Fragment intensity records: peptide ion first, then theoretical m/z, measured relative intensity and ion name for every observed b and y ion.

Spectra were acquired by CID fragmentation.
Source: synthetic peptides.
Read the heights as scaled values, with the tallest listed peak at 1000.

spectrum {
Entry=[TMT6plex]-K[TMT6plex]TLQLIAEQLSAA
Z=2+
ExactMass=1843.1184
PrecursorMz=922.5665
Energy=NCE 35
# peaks
489.267; 20 = y5+ / 587.428; 30 = b1+ / 613.915; 110 = b7++ / 618.309; 20 = y6+ / 678.437; 270 = b8++ / 688.476; 20 = b2+
689.346; 30 = y7+ / 742.466; 1000 = b9++ / 799.008; 860 = b10++ / 801.560; 80 = b3+ / 802.430; 40 = y8+ / 842.524; 600 = b11++
878.043; 640 = b12++ / 929.618; 30 = b4+ / 1042.703; 50 = b5+ / 1043.573; 60 = y10+ / 1155.786; 130 = b6+ / 1156.657; 110 = y11+
1226.824; 80 = b7+ / 1355.866; 70 = b8+ / 1483.925; 20 = b9+
}

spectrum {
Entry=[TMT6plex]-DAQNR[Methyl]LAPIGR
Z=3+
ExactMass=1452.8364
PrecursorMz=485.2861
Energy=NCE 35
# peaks
175.119; 130 = y1+ / 221.642; 110 = y4++ / 232.140; 50 = y2+ / 345.197; 440 = b1+ / 398.761; 70 = y7++ / 414.730; 340 = b5++
416.234; 160 = b2+ / 442.277; 620 = y4+ / 455.783; 170 = y8++ / 471.272; 200 = b6++ / 506.790; 420 = b7++ / 513.314; 490 = y5+
519.812; 20 = y9++ / 544.293; 230 = b3+ / 555.317; 1000 = b8++ / 611.859; 670 = b9++ / 626.398; 530 = y6+ / 640.370; 500 = b10++
658.336; 160 = b4+ / 910.558; 10 = y8+ / 1012.574; 20 = b7+
}

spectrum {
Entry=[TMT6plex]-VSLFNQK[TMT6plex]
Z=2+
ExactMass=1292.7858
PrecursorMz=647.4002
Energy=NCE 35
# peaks
329.239; 360 = b1+ / 376.276; 230 = y1+ / 416.271; 290 = b2+ / 483.285; 20 = y6++ / 504.334; 200 = y2+ / 529.355; 320 = b3+
618.377; 380 = y3+ / 676.423; 230 = b4+ / 765.446; 570 = y4+ / 790.466; 190 = b5+ / 878.530; 240 = y5+ / 918.525; 150 = b6+
965.562; 1000 = y6+
}

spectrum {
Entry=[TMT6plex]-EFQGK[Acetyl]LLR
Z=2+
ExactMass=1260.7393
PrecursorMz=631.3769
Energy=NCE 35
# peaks
288.203; 60 = y2+ / 359.213; 520 = b1+ / 401.287; 80 = y3+ / 431.237; 170 = b5++ / 452.274; 20 = y7++ / 487.779; 30 = b6++
506.281; 270 = b2+ / 571.393; 70 = y4+ / 634.340; 80 = b3+ / 691.361; 170 = b4+ / 756.473; 310 = y6+ / 861.467; 930 = b5+
903.541; 1000 = y7+ / 974.551; 860 = b6+ / 1087.635; 520 = b7+
}

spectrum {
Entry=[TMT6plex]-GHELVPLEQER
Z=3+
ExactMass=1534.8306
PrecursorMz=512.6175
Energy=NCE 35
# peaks
277.150; 90 = b3++ / 333.692; 10 = b4++ / 383.226; 890 = b5++ / 386.203; 1000 = y6++ / 424.251; 40 = b2+ / 432.220; 50 = y3+
435.738; 80 = y7++ / 488.295; 30 = b7++ / 553.293; 80 = b3+ / 561.263; 60 = y4+ / 666.377; 110 = b4+ / 674.347; 30 = y5+
765.446; 450 = b5+ / 771.400; 790 = y6+ / 870.468; 40 = y7+
}

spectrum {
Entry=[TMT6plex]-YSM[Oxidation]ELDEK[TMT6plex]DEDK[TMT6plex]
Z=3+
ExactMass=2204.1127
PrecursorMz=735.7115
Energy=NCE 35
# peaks
376.276; 375 = y1+ / 546.819; 250 = y5++ / 611.340; 1000 = y6++ / 620.345; 250 = y3+ / 793.395; 250 = b9++ / 915.429; 375 = b11++
984.455; 375 = b6+
}

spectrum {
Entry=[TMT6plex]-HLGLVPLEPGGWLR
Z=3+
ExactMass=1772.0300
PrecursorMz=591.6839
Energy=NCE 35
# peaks
269.171; 20 = b3++ / 325.713; 100 = b4++ / 343.193; 80 = y6++ / 375.247; 240 = b5++ / 423.774; 30 = b6++ / 480.313; 50 = b2+
512.782; 1000 = y9++ / 531.304; 20 = y4+ / 537.335; 40 = b3+ / 544.837; 280 = b8++ / 562.317; 40 = y10++ / 650.419; 90 = b4+
685.378; 260 = y6+ / 749.487; 470 = b5+ / 814.421; 50 = y7+ / 927.505; 20 = y8+ / 1024.557; 180 = y9+ / 1088.667; 20 = b8+
}

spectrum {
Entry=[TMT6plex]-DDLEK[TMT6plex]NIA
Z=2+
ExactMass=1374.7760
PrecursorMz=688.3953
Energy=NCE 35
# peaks
345.197; 230 = b1+ / 458.787; 30 = y6++ / 460.224; 680 = b2+ / 516.300; 60 = y7++ / 530.308; 240 = b5++ / 573.308; 260 = b3+
587.329; 1000 = b6++ / 643.871; 730 = b7++ / 702.351; 220 = b4+ / 803.482; 110 = y5+ / 916.567; 600 = y6+ / 1031.593; 240 = y7+
1059.609; 10 = b5+
}

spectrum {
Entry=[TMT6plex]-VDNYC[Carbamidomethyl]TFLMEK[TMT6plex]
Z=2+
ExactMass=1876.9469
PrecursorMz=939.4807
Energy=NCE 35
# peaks
329.239; 220 = b1+ / 376.276; 1000 = y1+ / 444.266; 960 = b2+ / 505.318; 340 = y2+ / 558.308; 340 = b3+ / 579.298; 10 = y7++
636.359; 550 = y3+ / 660.830; 50 = y8++ / 717.852; 20 = y9++ / 721.372; 340 = b4+ / 749.443; 510 = y4+ / 881.402; 270 = b5+
896.511; 350 = y5+ / 982.450; 240 = b6+ / 997.559; 330 = y6+ / 1129.519; 420 = b7+ / 1157.590; 510 = y7+ / 1242.603; 500 = b8+
1320.653; 290 = y8+ / 1373.643; 270 = b9+ / 1434.696; 930 = y9+ / 1502.686; 480 = b10+ / 1549.723; 390 = y10+
}

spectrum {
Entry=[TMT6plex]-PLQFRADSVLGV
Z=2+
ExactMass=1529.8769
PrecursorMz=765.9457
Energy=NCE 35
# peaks
288.192; 20 = y3+ / 440.307; 80 = b2+ / 471.790; 30 = b6++ / 474.292; 10 = y5+ / 482.267; 10 = y9++ / 529.303; 850 = b7++
546.296; 10 = y10++ / 568.366; 140 = b3+ / 572.819; 250 = b8++ / 602.838; 20 = y11++ / 622.353; 370 = b9++ / 660.356; 20 = y7+
678.896; 1000 = b10++ / 707.406; 540 = b11++ / 715.434; 140 = b4+ / 816.457; 40 = y8+ / 871.535; 20 = b5+ / 942.572; 10 = b6+
963.526; 90 = y9+ / 1057.599; 50 = b7+ / 1091.584; 60 = y10+ / 1144.631; 40 = b8+ / 1204.668; 40 = y11+ / 1243.700; 110 = b9+
1356.784; 40 = b10+
}

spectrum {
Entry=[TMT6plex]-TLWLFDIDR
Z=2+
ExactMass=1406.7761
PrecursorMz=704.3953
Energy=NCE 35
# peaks
290.146; 10 = y2+ / 331.218; 110 = b1+ / 403.230; 510 = y3+ / 444.302; 160 = b2+ / 518.257; 40 = y4+ / 630.381; 240 = b3+
665.325; 90 = y5+ / 743.465; 280 = b4+ / 778.409; 140 = y6+ / 890.534; 140 = b5+ / 964.489; 240 = y7+ / 1005.561; 1000 = b6+
1077.573; 180 = y8+ / 1118.645; 80 = b7+ / 1233.672; 450 = b8+
}

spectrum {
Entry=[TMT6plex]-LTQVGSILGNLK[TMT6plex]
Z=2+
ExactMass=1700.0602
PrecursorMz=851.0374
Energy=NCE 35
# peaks
343.254; 220 = b1+ / 376.276; 320 = y1+ / 443.800; 20 = y6++ / 444.302; 180 = b2+ / 489.360; 150 = y2+ / 572.361; 610 = b3+
603.403; 130 = y3+ / 629.390; 10 = y10++ / 660.424; 680 = y4+ / 671.429; 500 = b4+ / 728.450; 220 = b5+ / 773.508; 670 = y5+
815.482; 340 = b6+ / 886.592; 190 = y6+ / 928.567; 340 = b7+ / 973.624; 200 = y7+ / 1030.646; 1000 = y8+ / 1041.651; 400 = b8+
1098.672; 100 = b9+ / 1129.714; 380 = y9+ / 1212.715; 170 = b10+ / 1257.773; 170 = y10+ / 1325.799; 190 = b11+ / 1358.820; 360 = y11+
}

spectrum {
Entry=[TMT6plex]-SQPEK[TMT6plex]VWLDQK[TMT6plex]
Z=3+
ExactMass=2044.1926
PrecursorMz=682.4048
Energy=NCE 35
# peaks
317.202; 50 = b1+ / 376.276; 50 = y1+ / 445.261; 120 = b2+ / 504.334; 500 = y2+ / 514.811; 200 = b5++ / 564.345; 320 = b6++
619.361; 160 = y3+ / 657.385; 320 = b7++ / 671.356; 70 = b4+ / 687.929; 40 = y7++ / 713.927; 190 = b8++ / 732.445; 140 = y4+
771.440; 1000 = b9++ / 800.977; 390 = y9++ / 835.469; 80 = b10++ / 865.006; 50 = y10++ / 918.525; 150 = y5+ / 1017.593; 50 = y6+
1028.614; 10 = b5+ / 1127.682; 20 = b6+
}